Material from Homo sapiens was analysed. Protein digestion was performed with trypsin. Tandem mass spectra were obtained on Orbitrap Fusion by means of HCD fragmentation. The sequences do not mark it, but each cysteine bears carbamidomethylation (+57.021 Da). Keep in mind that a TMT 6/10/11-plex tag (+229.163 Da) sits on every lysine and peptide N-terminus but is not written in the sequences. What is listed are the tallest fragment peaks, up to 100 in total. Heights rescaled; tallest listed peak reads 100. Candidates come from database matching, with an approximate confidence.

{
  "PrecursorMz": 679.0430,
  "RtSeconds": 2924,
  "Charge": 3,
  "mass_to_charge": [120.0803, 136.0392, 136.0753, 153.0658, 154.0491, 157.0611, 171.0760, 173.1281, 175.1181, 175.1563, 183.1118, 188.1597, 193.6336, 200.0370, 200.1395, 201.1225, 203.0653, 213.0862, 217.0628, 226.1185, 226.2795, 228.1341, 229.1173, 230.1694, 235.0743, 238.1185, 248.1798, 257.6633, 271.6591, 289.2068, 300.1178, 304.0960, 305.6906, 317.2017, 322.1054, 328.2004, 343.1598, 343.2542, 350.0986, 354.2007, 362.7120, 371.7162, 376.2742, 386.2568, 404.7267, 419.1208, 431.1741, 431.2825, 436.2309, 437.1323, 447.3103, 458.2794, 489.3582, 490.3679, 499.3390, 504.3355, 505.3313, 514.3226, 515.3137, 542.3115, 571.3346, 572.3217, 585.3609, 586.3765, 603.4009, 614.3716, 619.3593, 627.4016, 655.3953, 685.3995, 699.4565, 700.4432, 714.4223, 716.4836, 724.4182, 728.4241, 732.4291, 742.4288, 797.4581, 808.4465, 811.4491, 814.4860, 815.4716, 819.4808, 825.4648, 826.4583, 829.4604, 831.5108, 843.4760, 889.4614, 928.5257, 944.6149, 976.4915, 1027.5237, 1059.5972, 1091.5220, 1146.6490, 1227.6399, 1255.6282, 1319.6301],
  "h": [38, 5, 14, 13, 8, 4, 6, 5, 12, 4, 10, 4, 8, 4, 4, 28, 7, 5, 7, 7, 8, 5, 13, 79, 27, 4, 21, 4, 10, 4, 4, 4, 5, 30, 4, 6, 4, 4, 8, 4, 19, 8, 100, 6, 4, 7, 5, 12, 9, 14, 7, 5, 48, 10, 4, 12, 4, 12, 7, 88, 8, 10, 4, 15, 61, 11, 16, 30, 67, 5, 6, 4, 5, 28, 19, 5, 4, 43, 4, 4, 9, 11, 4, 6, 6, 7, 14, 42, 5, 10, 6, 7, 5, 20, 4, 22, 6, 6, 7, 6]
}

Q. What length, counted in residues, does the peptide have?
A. Number of residues: 14.

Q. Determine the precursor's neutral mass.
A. Taking the proton mass 1.00728 off the m/z and then multiplying by 3 gives 2034.107 Da.

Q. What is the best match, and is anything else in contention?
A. SPQISM(+15.99)SDIDLNLK
Match confidence: almost certain, 99%
Alternatives: none close

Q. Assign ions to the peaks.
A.
int(IS-CO)	173.1281
int(IS-H2O)	183.1118
int(LN-CO)	200.1395
int(IS)	201.1225
int(SD)	203.0653
int(SM(+15.99)-H2O)	217.0628
int(PQ)	226.1185
int(LN)	228.1341
int(DI)	229.1173
cleaved tag	230.1694
int(SM(+15.99))	235.0743
a1	289.2068
int(SM(+15.99)S-H2O)	304.0960
b1	317.2017
int(SM(+15.99)S)	322.1054
int(DLN)	343.1598
int(M(+15.99)SD)	350.0986
y1	376.2742
a2	386.2568
int(SDID)	431.1741
int(SM(+15.99)SD)	437.1323
y2	489.3582
b3	542.3115
y3-NH3	586.3765
y3	603.4009
a4	627.4016
b4	655.3953
y4-NH3	699.4565
y4	716.4836
b5-H2O	724.4182
b5	742.4288
y5-NH3	814.4860
b6-CH4SO	825.4648
y5	831.5108
b6	889.4614
b7	976.4915
b8-CH4SO	1027.5237
b8	1091.5220
y8	1146.6490
b10-CH4SO	1255.6282
b10	1319.6301

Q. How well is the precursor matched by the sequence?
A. Expected m/z 679.0430; deviation -0.1 ppm.

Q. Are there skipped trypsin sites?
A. Missed cleavages: none.